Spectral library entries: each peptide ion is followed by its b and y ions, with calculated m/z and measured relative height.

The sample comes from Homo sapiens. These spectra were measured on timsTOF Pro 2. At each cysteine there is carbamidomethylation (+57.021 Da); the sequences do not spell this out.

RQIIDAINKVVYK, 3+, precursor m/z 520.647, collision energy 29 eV
626.3621 (int. 100) "b(5)"
697.3992 (int. 87) "b(6)"
750.4509 (int. 64) "y(6)"
810.4832 (int. 34) "b(7)"
409.2445 (int. 30) "y(3)"
398.2510 (int. 27) "b(3)"
576.3484 (int. 23) "b(10)²⁺"
310.1761 (int. 18) "y(2)"
1049.5990 (int. 15) "y(9)"
375.7291 (int. 15) "y(6)²⁺"
707.4142 (int. 14) "b(12)²⁺"
636.4079 (int. 14) "y(5)"
285.1670 (int. 12) "b(2)"
863.5349 (int. 11) "y(7)"
511.3351 (int. 11) "b(4)"
934.5720 (int. 9) "y(8)"
625.8826 (int. 8) "b(11)²⁺"
508.3130 (int. 7) "y(4)"
462.7667 (int. 7) "b(8)²⁺"
924.5261 (int. 6) "b(8)"
525.3031 (int. 6) "y(9)²⁺"
1052.6211 (int. 6) "b(9)"
349.2032 (int. 6) "b(6)²⁺"
432.2711 (int. 6) "y(7)²⁺"
1151.6896 (int. 5) "b(10)"
467.7896 (int. 4) "y(8)²⁺"
256.1712 (int. 4) "b(4)²⁺"
405.7452 (int. 4) "b(7)²⁺"
702.4165 (int. 3) "y(12)²⁺"
638.3872 (int. 3) "y(11)²⁺"
1162.6830 (int. 2) "y(10)"
526.8142 (int. 2) "b(9)²⁺"

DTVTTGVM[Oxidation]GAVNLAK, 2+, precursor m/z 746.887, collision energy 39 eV
1076.5769 (int. 100) "y(11)"
975.5292 (int. 77) "y(10)"
918.5077 (int. 63) "y(9)"
1177.6245 (int. 49) "y(12)"
819.4393 (int. 45) "y(8)"
672.4039 (int. 40) "y(7)"
544.3453 (int. 38) "y(5)"
518.2457 (int. 34) "b(5)"
615.3824 (int. 34) "y(6)"
316.1503 (int. 31) "b(3)"
575.2672 (int. 31) "b(6)"
445.2769 (int. 30) "y(4)"
417.1980 (int. 24) "b(4)"
878.3924 (int. 24) "b(9)"
217.0819 (int. 21) "b(2)"
821.3710 (int. 13) "b(8)"
1048.4979 (int. 13) "b(11)"
674.3356 (int. 12) "b(7)"
949.4295 (int. 7) "b(10)"
1275.6249 (int. 7) "b(13)"
331.2340 (int. 6) "y(3)"

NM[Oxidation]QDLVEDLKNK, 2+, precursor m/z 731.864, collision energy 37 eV
717.3236 (int. 100) "b(6)"
845.4727 (int. 89) "y(7)"
617.3617 (int. 61) "y(5)"
262.0856 (int. 54) "b(2)"
505.1711 (int. 54) "b(4)"
746.4043 (int. 51) "y(6)"
846.3662 (int. 49) "b(7)"
1073.5837 (int. 47) "y(9)"
390.1442 (int. 45) "b(3)"
1201.6423 (int. 44) "y(10)"
618.2552 (int. 42) "b(5)"
389.2507 (int. 39) "y(3)"
961.3931 (int. 39) "b(8)"
1316.6151 (int. 36) "b(11)"
261.1557 (int. 24) "y(2)"
502.3347 (int. 18) "y(4)"
958.5568 (int. 15) "y(8)"